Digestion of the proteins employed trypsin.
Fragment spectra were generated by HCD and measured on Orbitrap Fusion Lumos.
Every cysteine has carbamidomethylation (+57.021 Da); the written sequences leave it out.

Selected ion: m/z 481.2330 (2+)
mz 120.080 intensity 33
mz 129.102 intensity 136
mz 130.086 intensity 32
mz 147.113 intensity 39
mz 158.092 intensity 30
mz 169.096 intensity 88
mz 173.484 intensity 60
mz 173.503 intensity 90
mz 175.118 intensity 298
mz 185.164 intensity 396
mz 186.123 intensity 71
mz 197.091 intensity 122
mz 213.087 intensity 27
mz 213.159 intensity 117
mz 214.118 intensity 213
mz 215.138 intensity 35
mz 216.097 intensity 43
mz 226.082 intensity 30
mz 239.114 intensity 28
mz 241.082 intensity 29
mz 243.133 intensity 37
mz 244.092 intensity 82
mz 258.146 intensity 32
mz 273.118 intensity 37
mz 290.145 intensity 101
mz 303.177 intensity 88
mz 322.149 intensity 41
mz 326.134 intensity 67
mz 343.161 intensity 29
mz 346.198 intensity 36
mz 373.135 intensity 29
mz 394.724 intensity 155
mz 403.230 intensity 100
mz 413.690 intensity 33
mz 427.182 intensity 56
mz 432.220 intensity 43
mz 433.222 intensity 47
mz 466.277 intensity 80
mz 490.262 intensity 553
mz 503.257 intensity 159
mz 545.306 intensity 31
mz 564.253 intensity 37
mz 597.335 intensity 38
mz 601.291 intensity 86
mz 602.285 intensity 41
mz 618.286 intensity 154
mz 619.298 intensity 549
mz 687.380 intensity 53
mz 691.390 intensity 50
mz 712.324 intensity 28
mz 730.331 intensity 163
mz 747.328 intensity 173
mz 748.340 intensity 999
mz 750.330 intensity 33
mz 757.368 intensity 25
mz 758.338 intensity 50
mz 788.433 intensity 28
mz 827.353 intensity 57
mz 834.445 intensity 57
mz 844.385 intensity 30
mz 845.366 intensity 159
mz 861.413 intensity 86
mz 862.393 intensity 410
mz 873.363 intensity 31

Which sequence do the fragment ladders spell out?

With a charge of 2+, the precursor at m/z 481.2330 amounts to 960.451 Da as a neutral molecule.

y ions, from the C-terminus, starting at water plus a proton (19.018):
y1 175.118: +156.100 = R
y2 290.145: +115.027 = D
y3 403.230: +113.085 = L/I
y4 490.262: +87.032 = S
y5 619.298: +129.036 = E
y6 748.340: +129.042 = E
y7 862.393: +114.053 = N
Delta (MH+ - last y): 99.07 = V

b ladder (N-terminus first), start = proton (1.007):
b2 214.118: +213.111 = a gap that may be G + R, or N + V (this step gives no order)
b3 343.161: +129.043 = E

With a calculated mass of 960.451 Da, VNEESLDR is the matched peptide. The ladders do not distinguish L from I.

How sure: 99%
Annotation: 175.118 y1, 290.145 y2, 403.230 y3, 490.262 y4, 619.298 y5, 748.340 y6, 862.393 y7, 214.118 b2, 343.161 b3, 158.092 y1-NH3, 273.118 y2-NH3, 601.291 y5-H2O, 602.285 y5-NH3, 730.331 y6-H2O, 844.385 y7-H2O, 845.366 y7-NH3, 197.091 b2-NH3, 326.134 b3-NH3, 186.123 a2, 216.097 internal-NE-CO, 226.082 internal-NE-H2O, 244.092 internal-NE, 373.135 internal-NEE